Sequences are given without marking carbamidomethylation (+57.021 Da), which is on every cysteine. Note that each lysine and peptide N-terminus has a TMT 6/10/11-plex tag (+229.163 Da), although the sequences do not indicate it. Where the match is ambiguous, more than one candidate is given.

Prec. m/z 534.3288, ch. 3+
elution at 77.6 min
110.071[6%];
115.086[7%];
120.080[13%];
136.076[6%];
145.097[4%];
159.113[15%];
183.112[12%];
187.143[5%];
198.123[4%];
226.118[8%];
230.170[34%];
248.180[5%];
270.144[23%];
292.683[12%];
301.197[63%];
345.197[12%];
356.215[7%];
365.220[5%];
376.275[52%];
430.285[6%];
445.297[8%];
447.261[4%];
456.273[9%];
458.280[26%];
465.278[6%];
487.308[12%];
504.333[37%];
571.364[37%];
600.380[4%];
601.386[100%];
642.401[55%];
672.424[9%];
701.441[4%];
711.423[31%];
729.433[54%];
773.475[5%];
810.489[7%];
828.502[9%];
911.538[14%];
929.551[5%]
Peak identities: y1 (376.275), y2 (504.333), y3 (601.386), y3^2+ (301.197), y4 (672.424), y5 (773.475), b1 (345.197), b2 (458.280), b3 (571.364), b4 (642.401), b5 (729.433), b6 (828.502), b7 (929.551), y2-17 (487.308), y3-17^2+ (292.683), b5-18 (711.423), b6-18 (810.489), b7-18 (911.538), a2 (430.285), a5 (701.441), PQ-28 internal (198.123), PQ internal (226.118), TAP internal (270.144), tag ion (230.170)
Top hit: DLLASVTAPQK (prob. 99%)
Mods: only the fixed ones | Elemental formula: C66[13C]8H127N15[15N]2O21 | Theoretical neutral mass: 1599.9602 Da | Mass error: +2.8 ppm | Explained intensity: 84% | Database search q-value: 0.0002 | Protein: Pigment epithelium-derived factor (SERPINF1, Q95121) | Residues: 122-132 | Organism: Bos taurus | Measured neutral mass: 1599.965 Da

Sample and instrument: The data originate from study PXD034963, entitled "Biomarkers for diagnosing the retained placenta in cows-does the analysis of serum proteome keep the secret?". Derived from Bos taurus. Proteolytic enzyme: trypsin. The measurements were made on Q Exactive.